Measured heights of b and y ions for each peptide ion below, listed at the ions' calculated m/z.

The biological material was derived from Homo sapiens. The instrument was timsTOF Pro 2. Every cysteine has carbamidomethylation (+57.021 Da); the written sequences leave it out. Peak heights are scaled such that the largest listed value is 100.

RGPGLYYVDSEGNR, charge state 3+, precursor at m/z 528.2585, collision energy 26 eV
346.183 (46) [y3], 368.204 (30) [b4], 475.226 (27) [y4], 481.288 (37) [b5], 511.259 (45) [b9 2+], 562.258 (38) [y5],
644.352 (42) [b6], 677.285 (57) [y6], 776.353 (44) [y7], 807.415 (100) [b7], 906.483 (12) [b8], 939.417 (31) [y8],
1021.510 (53) [b9], 1102.480 (9) [y9], 1108.542 (38) [b10]

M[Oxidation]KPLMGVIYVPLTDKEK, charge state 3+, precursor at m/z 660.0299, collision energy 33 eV
387.206 (26) [b7 2+], 486.274 (77) [b4], 674.336 (49) [b6], 733.409 (44) [y6], 773.405 (51) [b7], 830.462 (43) [y7],
851.967 (100) [b15 2+], 886.489 (63) [b8], 929.530 (6) [y8], 1049.552 (30) [b9], 1092.594 (15) [y9], 1148.621 (44) [b10],
1205.678 (16) [y10]

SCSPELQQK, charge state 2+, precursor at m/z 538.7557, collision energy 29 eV
516.314 (23) [y4], 561.197 (10) [b5], 645.357 (16) [y5], 742.409 (100) [y6], 829.441 (83) [y7]

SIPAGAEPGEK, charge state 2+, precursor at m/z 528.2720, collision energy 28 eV
430.230 (97) [y4], 630.309 (100) [y6], 687.331 (91) [y7], 758.368 (76) [y8], 855.421 (75) [y9]

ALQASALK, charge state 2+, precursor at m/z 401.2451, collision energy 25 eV
260.197 (57) [y2], 313.187 (42) [b3], 418.266 (32) [y4], 471.256 (60) [b5], 489.303 (72) [y5], 617.362 (100) [y6],
730.446 (26) [y7]

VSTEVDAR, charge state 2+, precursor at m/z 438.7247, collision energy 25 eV
246.156 (39) [y2], 361.183 (21) [y3], 460.251 (29) [y4], 589.294 (100) [y5], 690.342 (41) [y6], 777.374 (40) [y7]

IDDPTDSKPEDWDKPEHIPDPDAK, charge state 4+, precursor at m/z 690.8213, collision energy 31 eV
321.658 (100) [y6 2+], 430.230 (60) [y4], 549.751 (16) [b10 2+], 623.825 (91) [y11 2+], 642.309 (68) [y6], 744.305 (60) [b7],
774.378 (93) [y13 2+], 831.892 (75) [y14 2+], 944.939 (73) [y16 2+], 1003.442 (71) [b17 2+], 1213.522 (34) [b11]

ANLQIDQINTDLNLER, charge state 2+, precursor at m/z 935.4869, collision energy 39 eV
299.171 (100) [b3], 304.162 (98) [y2], 427.230 (67) [b4], 531.289 (97) [y4], 540.314 (47) [b5], 655.341 (62) [b6],
783.400 (56) [b7], 860.447 (74) [y7], 896.484 (44) [b8], 974.490 (62) [y8], 1010.527 (49) [b9], 1087.574 (56) [y9],
1111.574 (48) [b10], 1330.660 (43) [y11], 1443.744 (42) [y12], 1453.728 (26) [b13]